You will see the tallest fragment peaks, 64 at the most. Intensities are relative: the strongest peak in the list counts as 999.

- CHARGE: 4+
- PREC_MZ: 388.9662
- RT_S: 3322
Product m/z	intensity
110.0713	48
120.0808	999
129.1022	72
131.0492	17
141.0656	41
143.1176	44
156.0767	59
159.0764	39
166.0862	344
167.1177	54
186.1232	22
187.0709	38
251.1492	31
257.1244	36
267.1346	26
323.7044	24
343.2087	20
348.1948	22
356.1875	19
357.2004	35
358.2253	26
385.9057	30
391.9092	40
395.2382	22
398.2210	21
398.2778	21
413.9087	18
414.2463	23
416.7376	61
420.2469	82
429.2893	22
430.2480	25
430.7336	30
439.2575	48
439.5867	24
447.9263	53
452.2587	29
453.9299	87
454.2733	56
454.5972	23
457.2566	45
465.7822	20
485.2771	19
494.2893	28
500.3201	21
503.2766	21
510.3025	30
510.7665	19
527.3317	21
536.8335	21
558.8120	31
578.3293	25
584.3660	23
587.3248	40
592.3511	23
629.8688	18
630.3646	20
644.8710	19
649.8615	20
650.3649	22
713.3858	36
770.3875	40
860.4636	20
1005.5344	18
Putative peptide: ADLRKEFAGKGLTF [0.99]
Mods: none
Molecular formula: C71H113N19O20
Calculated monoisotopic mass: 1551.8409 Da
Mass error: -3.4 ppm
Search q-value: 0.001
Protein match: Phosphomannomutase 2 (PMM2, O15305)
Taxon: Homo sapiens
Fragment matches: {"120.0808": "imm(F)", "159.0764": "a2", "166.0862": "y1", "186.1232": "internal-GK", "187.0709": "b2", "267.1346": "y2", "348.1948": "b6-18^2", "357.2004": "b6^2", "414.2463": "internal-RKE", "430.7336": "b7^2", "527.3317": "internal-LRKE", "558.8120": "b10^2", "587.3248": "b11^2", "713.3858": "b6", "860.4636": "b7"}

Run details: The study covers Escherichia coli and Homo sapiens. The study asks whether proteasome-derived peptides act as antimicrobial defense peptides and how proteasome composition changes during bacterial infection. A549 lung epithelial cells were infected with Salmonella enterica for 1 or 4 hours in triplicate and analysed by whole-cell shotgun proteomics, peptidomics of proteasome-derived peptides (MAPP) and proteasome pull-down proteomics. Sample details: strain: A549; material: cells. These peptides were analyzed without prior protease digestion. The peptide ions were fragmented by HCD; the mass spectrometer was Orbitrap Exploris 480.